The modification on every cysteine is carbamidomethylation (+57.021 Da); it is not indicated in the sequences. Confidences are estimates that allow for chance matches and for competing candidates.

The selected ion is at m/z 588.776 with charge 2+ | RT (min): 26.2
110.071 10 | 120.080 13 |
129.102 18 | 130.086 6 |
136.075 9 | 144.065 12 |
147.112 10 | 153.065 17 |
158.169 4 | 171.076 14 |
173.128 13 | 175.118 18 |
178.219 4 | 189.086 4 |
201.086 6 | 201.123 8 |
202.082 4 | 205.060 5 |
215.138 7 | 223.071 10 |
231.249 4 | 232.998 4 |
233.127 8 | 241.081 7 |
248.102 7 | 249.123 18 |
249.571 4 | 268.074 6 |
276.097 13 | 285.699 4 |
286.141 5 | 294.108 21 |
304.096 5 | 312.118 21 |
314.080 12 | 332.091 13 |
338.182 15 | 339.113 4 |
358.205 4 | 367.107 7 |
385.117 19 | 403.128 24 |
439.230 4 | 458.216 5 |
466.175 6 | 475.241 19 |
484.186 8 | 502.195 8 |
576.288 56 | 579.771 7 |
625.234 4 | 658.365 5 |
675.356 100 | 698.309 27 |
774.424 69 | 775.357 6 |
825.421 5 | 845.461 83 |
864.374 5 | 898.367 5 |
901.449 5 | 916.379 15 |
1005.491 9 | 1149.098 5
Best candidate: (+42.01)-ECAVVTHYR
Match probability: 85%
Other contenders: n/a
Modifications: acetylation on the N-terminus | Formula: C50H77N15O16S | Calculated mass: 1175.5393 Da | Intensity explained: 60% | Backbone bonds with an ion: 8 of 8 | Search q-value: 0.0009 | Protein match: Proline--tRNA ligase (proS, A5FA31) | Residues: 88-96 | Organism: Flavobacterium johnsoniae | Order not fixed by the main ion series: none
Peak assignments:
ion	m/z
y5+	675.356
y7+	845.461
y6+	774.424
y4+	576.288
b3+	403.128
b3-H2O+	385.117
y3+	475.241
y1+	175.118
y2+	338.182
internal-VT-CO	173.128
b2+	332.091
a1+	144.065
b2-H2O+	314.080
Imm-H	110.071
y8+	1005.491
Imm-Y	136.075
b4-H2O+	484.186
internal-VT	201.123
b4+	502.195
p-H2O++	579.771
y3-NH3+	458.216
a2+	304.096

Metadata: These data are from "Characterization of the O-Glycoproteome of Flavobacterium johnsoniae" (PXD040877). The sample under study is from Flavobacterium johnsoniae UW101. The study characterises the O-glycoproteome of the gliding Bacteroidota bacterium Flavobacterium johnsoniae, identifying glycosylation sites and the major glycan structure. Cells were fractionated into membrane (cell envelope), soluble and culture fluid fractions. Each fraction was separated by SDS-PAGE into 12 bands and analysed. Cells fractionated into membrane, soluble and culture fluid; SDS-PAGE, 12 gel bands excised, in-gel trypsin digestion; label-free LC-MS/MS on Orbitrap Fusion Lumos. Conditions of this sample: strain: UW101; extract: SDS-PAGE gel bands, trypsin digest. The proteins had been digested by trypsin. Source instrument: Orbitrap Fusion Lumos.